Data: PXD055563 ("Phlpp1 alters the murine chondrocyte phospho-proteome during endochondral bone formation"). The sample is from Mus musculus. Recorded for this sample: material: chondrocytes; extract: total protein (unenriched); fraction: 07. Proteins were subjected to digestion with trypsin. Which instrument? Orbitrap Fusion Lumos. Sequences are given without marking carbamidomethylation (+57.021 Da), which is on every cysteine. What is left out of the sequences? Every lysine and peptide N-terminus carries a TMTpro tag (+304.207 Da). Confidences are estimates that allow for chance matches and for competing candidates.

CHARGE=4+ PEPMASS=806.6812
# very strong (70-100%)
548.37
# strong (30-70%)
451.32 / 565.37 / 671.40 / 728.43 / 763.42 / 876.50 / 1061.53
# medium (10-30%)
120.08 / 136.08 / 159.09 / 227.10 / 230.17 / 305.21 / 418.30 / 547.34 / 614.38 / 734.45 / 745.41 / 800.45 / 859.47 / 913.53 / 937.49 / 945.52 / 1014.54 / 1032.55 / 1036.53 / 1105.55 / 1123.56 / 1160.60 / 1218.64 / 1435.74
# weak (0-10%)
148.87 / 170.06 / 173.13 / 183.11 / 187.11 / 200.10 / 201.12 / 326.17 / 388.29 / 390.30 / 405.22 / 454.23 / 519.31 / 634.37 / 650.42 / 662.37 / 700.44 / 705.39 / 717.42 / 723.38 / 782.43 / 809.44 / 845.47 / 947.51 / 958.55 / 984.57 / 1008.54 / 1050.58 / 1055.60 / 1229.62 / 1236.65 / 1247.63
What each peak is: y1 +K = 451.32; y2 +P = 548.37; y3 +W = 734.45; y18^2 = 1032.55; b1 +L = 418.30; b2 +F = 565.37; b3 +Y = 728.43; b4 +M = 859.47; b6 +SD = 1061.53; b7 +V = 1160.60; b8 +S = 1247.63; y3-17 = 717.42; b8-18 = 1229.62; a1 = 390.30; a3 = 700.44; int. TV-28 = 173.13; int. TV-18 = 183.11; int. VS = 187.11; int. TV = 201.12; int. PE = 227.10; int. PEV = 326.17; int. PEVGA = 454.23; immonium F = 120.08; immonium Y = 136.08; immonium W = 159.09; whole tag = 305.21
First choice: LFYMSDVSAGGATVFPEVGASVWPK - highly likely
Calculated mass: 3222.6921 Da
Intensity explained: 52%
Cleavages seen: 10 of 24
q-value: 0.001
From protein: Prolyl 4-hydroxylase subunit alpha-1 (P4ha1, Q60715)
Position in protein: 454-478
Precursor neutral mass: 3222.696 Da